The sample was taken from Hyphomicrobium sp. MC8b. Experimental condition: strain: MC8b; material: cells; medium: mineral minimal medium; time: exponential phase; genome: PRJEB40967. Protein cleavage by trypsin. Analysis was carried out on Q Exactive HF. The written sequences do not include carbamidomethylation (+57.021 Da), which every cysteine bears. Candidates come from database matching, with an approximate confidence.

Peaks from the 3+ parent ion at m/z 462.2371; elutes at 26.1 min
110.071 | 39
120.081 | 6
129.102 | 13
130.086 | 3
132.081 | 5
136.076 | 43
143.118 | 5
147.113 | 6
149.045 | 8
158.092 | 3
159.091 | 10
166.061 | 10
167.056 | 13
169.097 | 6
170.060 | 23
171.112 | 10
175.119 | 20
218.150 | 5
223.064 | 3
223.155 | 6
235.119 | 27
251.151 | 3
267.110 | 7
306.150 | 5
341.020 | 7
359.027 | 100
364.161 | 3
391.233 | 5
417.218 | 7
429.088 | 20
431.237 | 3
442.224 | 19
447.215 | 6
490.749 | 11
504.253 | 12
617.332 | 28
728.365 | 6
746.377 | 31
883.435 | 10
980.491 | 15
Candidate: LGAYPHQ[Deamidated]LSGGQR
Probability correct: 99%
Alternative assignments: -
Modifications: deamidation on Q7
Molecular formula: C60H93N19O19
Precursor error: -0.0 ppm
Share of listed intensity explained: 53%
Backbone bonds with an ion: 8 of 12
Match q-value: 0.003
Measured neutral mass: 1383.689 Da
Interpreted peaks:
| m/z | ion |
|---|---|
| 110.071 | immonium H |
| 136.076 | immonium Y |
| 143.118 | a2+ |
| 158.092 | y1-NH3+ |
| 171.112 | b2+ |
| 175.119 | y1+ |
| 235.119 | PH internal |
| 267.110 | HQ[Deamidated] internal |
| 364.161 | PHQ[Deamidated] internal |
| 417.218 | y4+ |
| 442.224 | y8++ |
| 490.749 | y9++ |
| 504.253 | y5+ |
| 617.332 | y6+ |
| 728.365 | y7-H2O+ |
| 746.377 | y7+ |
| 883.435 | y8+ |
| 980.491 | y9+ |